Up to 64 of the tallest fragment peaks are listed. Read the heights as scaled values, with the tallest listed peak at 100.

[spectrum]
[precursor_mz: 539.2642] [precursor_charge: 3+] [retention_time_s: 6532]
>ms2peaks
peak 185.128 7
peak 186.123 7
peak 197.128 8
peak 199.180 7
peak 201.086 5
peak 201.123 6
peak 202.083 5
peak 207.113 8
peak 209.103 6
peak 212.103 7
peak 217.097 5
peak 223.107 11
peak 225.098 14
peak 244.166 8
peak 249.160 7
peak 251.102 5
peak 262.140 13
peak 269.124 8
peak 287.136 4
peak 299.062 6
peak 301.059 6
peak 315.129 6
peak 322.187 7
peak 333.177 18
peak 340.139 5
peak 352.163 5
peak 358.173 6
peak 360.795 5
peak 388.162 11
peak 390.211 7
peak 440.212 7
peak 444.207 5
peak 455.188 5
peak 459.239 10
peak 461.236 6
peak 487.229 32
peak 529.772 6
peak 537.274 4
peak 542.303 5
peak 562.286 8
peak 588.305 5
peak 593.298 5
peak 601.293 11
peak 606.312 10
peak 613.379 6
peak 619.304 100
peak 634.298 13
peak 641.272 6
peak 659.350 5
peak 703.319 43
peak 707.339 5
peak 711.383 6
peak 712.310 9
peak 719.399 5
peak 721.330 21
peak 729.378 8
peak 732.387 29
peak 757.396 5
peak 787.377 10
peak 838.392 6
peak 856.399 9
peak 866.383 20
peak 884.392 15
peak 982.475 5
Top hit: HSYVFSYIGTQADK
Conf.: 0.99
Also possible: none close
PTMs: none | Molecular formula: C74H106N18O23 | Precursor mass error: +1.8 ppm | Explained intensity: 63% | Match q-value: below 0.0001 | Protein match: Peptidase, M16 family (CT1548, Q8KC77) | Taxon: Chlorobaculum tepidum | Order not shown by the fragments: H1-S2, D13-K14
Peak annotations: 223.107 = internal SY-CO, 225.098 = b2, 251.102 = internal SY, 262.140 = y2, 269.124 = internal GTQ-H2O, 287.136 = internal GTQ, 315.129 = internal QAD, 333.177 = y3, 352.163 = b6-H2O^2, 358.173 = internal GTQA, 388.162 = b3, 444.207 = y4-NH3, 461.236 = y4, 487.229 = b4, 562.286 = y5, 601.293 = y6-H2O, 619.304 = y6, 634.298 = b5, 703.319 = b6-H2O, 721.330 = b6, 732.387 = y7, 856.399 = a7, 866.383 = b7-H2O, 884.392 = b7, 982.475 = y9

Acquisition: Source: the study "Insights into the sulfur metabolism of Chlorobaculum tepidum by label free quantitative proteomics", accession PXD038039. Source organism: Chlorobaculum tepidum TLS. The protease used was trypsin. Fragmentation type: HCD.